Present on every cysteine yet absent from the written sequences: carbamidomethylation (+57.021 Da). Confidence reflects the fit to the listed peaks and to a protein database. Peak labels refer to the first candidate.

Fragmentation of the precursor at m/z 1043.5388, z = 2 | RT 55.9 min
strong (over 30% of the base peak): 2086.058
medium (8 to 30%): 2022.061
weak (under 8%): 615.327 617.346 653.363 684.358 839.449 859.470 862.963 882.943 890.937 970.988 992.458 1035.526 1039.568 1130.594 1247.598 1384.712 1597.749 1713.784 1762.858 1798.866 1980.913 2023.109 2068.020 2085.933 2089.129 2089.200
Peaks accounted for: 617.35 = y5, 1247.60 = y10, 862.96 = y14++, 839.45 = b7, 1039.57 = b9, 1713.78 = b14, 2086.06 = precursor
Sequences that fit: {"TM(ox)LLNIHSLEWDEDLLK": 0.90}
Mods: oxidation on M2
Elemental formula: C93H148N22O30S
Share of listed intensity explained: 70%
Bonds covered: 5 of 16
Protein's organism: Chryseobacterium nematophagum
Order taken from the database: T1-L3, L4-H7, S8-L9, E10-D12, E13-D14, L15-K17

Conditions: This sample is of Chryseobacterium nematophagum origin. Sample details: material: culture supernatant (secreted proteins); time: overnight culture; extract: TCA precipitation. Cleaved with trypsin. Recorded on timsTOF HT.